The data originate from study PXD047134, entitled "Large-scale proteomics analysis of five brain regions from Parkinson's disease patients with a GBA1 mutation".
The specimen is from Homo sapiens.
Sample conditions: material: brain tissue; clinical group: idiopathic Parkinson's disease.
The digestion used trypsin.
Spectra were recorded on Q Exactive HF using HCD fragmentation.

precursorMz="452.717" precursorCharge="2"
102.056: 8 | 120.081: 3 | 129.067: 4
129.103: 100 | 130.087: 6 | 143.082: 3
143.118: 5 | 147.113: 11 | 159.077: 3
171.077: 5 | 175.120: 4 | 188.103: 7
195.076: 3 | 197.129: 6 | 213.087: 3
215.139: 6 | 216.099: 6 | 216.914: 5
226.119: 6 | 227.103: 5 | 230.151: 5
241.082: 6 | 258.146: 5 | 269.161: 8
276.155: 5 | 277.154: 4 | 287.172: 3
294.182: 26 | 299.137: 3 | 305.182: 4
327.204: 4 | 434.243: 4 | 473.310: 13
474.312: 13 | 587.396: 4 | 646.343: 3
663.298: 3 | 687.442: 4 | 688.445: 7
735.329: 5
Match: EEEQIEK
Certainty: 0.90
Chemical formula: C37H61N9O17
Monoisotopic mass: 903.4185 Da
Backbone bonds with an ion: 3 of 6
Taxon: Homo sapiens
Observed mass: 903.419 Da
Ion assignments: a1 = 102.056; y1-H2O = 129.103; y1-NH3 = 130.087; y1 = 147.113; b2-H2O = 241.082; y2-H2O = 258.146; y2 = 276.155; y5 = 646.343